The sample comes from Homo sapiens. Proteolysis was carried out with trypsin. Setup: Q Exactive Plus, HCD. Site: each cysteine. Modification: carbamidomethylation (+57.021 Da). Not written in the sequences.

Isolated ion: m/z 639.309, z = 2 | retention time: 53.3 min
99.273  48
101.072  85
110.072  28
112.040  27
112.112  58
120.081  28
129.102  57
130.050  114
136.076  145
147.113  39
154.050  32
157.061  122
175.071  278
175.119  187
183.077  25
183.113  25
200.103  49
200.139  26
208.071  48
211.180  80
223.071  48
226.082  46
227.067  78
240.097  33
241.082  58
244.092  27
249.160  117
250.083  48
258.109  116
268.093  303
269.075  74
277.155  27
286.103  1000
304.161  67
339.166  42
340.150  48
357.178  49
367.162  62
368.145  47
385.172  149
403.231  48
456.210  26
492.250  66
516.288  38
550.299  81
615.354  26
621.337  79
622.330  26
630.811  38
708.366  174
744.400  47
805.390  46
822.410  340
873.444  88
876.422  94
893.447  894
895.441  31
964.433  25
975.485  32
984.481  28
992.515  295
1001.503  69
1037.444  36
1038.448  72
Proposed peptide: (fo)-EQVANSAFVER
Certainty: 0.70
What each peak is: 101.072 [Q immonium], 120.081 [F immonium], 130.050 [a1], 175.119 [y1], 258.109 [a2], 268.093 [b2-H2O], 269.075 [b2-NH3], 286.103 [b2], 304.161 [y2], 357.178 [a3], 367.162 [b3-H2O], 368.145 [b3-NH3], 385.172 [b3], 403.231 [y3], 456.210 [b4], 550.299 [y4], 621.337 [y5], 708.366 [y6], 805.390 [y7-NH3], 822.410 [y7], 876.422 [y8-NH3], 893.447 [y8], 975.485 [y9-NH3], 992.515 [y9]